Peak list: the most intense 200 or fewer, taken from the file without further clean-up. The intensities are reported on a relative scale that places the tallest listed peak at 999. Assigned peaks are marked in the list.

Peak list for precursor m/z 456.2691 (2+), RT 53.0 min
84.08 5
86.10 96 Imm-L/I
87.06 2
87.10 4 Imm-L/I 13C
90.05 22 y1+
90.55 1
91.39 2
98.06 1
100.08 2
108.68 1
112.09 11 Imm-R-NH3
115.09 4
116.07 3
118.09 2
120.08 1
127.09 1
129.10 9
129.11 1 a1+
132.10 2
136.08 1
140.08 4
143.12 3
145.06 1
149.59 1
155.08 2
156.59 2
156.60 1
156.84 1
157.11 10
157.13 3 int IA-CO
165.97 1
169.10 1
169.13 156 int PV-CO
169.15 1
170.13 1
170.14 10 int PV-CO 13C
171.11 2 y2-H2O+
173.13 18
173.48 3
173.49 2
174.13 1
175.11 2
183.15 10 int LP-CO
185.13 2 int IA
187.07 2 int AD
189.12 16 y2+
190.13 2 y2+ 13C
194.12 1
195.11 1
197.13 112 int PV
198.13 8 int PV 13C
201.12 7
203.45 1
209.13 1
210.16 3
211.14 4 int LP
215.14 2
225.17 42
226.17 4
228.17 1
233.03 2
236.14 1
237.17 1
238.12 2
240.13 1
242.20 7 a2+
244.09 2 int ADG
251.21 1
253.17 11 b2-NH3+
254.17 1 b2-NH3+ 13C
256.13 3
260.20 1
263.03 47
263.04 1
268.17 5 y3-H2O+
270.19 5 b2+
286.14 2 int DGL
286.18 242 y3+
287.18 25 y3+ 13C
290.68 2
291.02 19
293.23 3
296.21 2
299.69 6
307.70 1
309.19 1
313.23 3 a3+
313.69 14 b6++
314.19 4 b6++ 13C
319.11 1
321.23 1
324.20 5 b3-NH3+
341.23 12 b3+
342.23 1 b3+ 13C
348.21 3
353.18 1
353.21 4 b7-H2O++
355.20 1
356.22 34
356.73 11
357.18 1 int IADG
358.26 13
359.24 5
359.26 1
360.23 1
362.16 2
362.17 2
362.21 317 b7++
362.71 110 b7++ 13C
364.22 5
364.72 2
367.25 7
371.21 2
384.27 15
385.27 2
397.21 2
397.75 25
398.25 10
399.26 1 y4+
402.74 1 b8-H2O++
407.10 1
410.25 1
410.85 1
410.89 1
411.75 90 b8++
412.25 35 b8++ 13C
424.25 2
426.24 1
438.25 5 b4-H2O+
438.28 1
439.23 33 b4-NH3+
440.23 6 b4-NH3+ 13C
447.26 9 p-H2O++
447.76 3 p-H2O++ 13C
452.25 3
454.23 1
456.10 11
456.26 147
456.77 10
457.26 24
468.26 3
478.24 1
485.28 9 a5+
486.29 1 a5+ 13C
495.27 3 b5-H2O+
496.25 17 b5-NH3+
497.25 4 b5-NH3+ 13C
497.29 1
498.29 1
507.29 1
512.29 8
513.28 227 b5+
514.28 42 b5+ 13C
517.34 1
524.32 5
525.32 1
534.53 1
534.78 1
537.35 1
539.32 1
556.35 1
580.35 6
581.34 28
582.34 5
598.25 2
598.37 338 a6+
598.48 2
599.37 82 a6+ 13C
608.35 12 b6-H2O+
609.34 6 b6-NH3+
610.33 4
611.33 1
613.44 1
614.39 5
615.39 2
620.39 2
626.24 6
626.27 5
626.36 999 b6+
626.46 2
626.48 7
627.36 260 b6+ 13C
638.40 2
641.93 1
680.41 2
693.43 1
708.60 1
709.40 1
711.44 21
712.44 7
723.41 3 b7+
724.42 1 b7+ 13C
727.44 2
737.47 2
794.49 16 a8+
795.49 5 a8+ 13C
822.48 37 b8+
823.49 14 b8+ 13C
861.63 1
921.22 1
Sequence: RIADGLPVA, probability 0.99
Modified residues: none; Precursor mass error: +0.0 ppm; Bond coverage: 6 of 8; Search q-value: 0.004; Protein match: Serine/threonine-protein kinase pim-3 (PIM3, Q86V86); Location: 59-67; Organism: Homo sapiens; Stretches of unproven order: R1-I2, D4-G5

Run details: Source organism: Homo sapiens. Protease: none. Recorded with HCD fragmentation (instrument: Orbitrap Fusion).